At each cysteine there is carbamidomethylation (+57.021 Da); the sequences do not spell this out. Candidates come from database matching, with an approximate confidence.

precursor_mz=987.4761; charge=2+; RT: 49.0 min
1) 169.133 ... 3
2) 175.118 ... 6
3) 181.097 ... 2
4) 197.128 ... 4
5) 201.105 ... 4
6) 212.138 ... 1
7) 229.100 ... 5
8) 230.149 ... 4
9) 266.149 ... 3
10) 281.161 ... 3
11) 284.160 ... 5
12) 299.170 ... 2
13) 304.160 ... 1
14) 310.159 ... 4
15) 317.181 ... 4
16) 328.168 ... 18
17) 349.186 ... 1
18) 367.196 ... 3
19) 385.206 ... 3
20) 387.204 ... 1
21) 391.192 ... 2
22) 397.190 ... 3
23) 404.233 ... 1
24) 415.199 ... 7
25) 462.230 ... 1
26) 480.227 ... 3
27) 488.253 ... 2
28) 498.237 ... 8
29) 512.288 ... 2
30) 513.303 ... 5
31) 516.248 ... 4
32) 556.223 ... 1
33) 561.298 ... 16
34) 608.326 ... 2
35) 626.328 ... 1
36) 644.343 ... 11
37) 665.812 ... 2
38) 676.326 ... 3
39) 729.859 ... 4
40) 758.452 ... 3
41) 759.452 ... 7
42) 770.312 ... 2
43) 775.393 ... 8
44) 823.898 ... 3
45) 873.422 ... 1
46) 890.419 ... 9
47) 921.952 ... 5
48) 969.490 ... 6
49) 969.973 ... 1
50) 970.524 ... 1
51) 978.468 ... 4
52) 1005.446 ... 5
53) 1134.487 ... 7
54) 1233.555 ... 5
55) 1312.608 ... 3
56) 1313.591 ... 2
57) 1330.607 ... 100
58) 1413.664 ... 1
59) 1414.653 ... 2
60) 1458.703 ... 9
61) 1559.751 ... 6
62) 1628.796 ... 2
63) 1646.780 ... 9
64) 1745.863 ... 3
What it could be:
1) MPVSTKPVEDDVDVASER - 99%
Mods: none | Molecular formula: C82H136N22O32S | Share of listed intensity explained: 89% | Source protein: ATP-binding cassette sub-family A member 2 (ABCA2, Q9BZC7) | Observed mass: 1972.938 Da | Stretches of unproven order: none
Peak assignments: 169.13 -> internal PV-CO, 175.12 -> y1, 197.13 -> internal PV, 201.11 -> a2, 212.14 -> internal TK-H2O, 229.10 -> b2, 230.15 -> internal TK, 266.15 -> internal PVS-H2O, 284.16 -> internal PVS, 299.17 -> internal STK-H2O, 304.16 -> y2, 310.16 -> b3-H2O, 317.18 -> internal STK, 328.17 -> b3, 385.21 -> internal PVST, 387.20 -> a4, 391.19 -> y3, 397.19 -> b4-H2O, 415.20 -> b4, 462.23 -> y4, 488.25 -> a5, 498.24 -> b5-H2O, 513.30 -> internal PVSTK, 516.25 -> b5, 556.22 -> internal PVEDD, 561.30 -> y5, 626.33 -> b6-H2O, 644.34 -> b6, 665.81 -> y12^2, 676.33 -> y6, 729.86 -> y13^2, 775.39 -> y7, 823.90 -> y15^2, 873.42 -> y16^2, 890.42 -> y8, 921.95 -> y17^2, 978.47 -> parent-H2O^2, 1005.45 -> y9, 1134.49 -> y10, 1233.56 -> y11, 1312.61 -> y12-H2O, 1313.59 -> y12-NH3, 1330.61 -> y12, 1413.66 -> b13, 1458.70 -> y13, 1559.75 -> y14, 1646.78 -> y15, 1745.86 -> y16

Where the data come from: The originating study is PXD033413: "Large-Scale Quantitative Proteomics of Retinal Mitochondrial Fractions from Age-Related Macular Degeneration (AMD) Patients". The sample comes from Homo sapiens. Sample details: material: retinal pigment epithelium, organelle-enriched fraction; clinical group: early AMD (Minnesota Grading System stage 2). Digested with trypsin. Source instrument: Orbitrap Fusion Lumos.